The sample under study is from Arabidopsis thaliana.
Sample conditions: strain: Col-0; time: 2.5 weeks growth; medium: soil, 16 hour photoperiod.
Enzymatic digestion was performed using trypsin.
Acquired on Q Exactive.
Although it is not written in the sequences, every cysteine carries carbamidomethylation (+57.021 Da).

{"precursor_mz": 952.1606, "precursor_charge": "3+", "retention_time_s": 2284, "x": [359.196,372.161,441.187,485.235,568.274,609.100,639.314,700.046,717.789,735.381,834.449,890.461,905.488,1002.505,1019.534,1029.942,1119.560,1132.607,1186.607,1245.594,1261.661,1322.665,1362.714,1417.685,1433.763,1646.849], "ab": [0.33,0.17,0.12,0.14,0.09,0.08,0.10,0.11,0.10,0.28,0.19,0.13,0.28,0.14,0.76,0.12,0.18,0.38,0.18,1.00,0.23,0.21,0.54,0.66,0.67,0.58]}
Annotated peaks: y6 = 735.38, y7 +V = 834.45, y8 +A = 905.49, y9 +N = 1019.53, y10 +I = 1132.61, y11 +E = 1261.66, y12 +T = 1362.71, y13 +A = 1433.76, y16 +GGV = 1646.85, b4 = 441.19, b14 = 1322.67, y9-NH3 = 1002.51, b9-H2O = 890.46
Peptide: MTHAPLGSLNSVGGVATEINAVNYVSPR
Match confidence: fairly high, 90%
Also possible: -
Molecular formula: C123H200N36O40S; Calculated monoisotopic mass: 2853.4443 Da; Precursor error: +5.5 ppm; Matched intensity: 58%; Backbone bonds with an ion: 11 of 27; Protein match: Photosystem II CP43 reaction center protein (psbC, P56778); Peptide ends: one end was not made by the enzyme